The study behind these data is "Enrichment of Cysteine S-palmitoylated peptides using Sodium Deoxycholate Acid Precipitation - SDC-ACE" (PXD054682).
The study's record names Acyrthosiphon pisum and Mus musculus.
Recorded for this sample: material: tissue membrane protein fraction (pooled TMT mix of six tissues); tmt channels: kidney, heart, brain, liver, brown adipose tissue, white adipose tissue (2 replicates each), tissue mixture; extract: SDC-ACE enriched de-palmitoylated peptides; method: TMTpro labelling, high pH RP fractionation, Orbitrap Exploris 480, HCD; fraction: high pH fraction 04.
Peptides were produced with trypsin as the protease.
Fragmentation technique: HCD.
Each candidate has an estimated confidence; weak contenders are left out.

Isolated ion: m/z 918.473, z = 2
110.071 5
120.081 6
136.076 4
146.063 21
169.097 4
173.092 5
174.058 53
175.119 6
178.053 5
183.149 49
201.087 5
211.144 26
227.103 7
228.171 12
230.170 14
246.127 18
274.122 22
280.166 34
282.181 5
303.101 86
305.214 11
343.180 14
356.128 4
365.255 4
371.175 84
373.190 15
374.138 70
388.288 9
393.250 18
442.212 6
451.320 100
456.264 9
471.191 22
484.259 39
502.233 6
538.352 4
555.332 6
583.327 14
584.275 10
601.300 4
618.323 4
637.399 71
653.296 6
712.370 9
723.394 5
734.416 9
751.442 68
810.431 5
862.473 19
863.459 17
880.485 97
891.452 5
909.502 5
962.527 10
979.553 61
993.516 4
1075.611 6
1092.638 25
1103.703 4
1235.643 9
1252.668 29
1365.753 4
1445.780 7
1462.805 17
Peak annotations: 146.06: a1; 169.10: internal AP; 173.09: internal EA-CO; 174.06: b1; 183.15: internal PI-CO; 201.09: internal EA; 211.14: internal PI; 246.13: internal IC[+57.0215]-CO; 274.12: internal IC[+57.0215]; 282.18: internal API; 303.10: b2; 305.21: cleaved tag; 356.13: b3-H2O; 371.18: internal PIC[+57.0215]; 373.19: internal C[+57.0215]LV; 374.14: b3; 442.21: internal APIC[+57.0215]; 451.32: y1; 471.19: b4; 484.26: internal PIC[+57.0215]L; 502.23: internal C[+57.0215]LVE; 583.33: internal PIC[+57.0215]LV; 584.28: b5; 618.32: y7-NH3 2+; 637.40: y2; 712.37: internal PIC[+57.0215]LVE; 723.39: y9-NH3 2+; 734.42: y3-NH3; 751.44: y3; 862.47: y4-H2O; 863.46: y4-NH3; 880.49: y4; 962.53: y5-NH3; 979.55: y5; 1075.61: y6-NH3; 1092.64: y6; 1235.64: y7-NH3; 1252.67: y7; 1365.75: y8; 1445.78: y9-NH3; 1462.81: y9
Peptide: [+42.0106]-MEAPIC[+57.0215]LVENWK[+304.2071]
Confidence: 99%
Other candidates: none found
Theoretical neutral mass: 1834.9282 Da
Intensity explained: 86%
Bond coverage: 11 of 11
Source protein: Guanylate-binding protein 3 (Gbp3, Q61107)
Residues: 1-12
Protein's organism: Mus musculus
Neutral mass: 1834.931 Da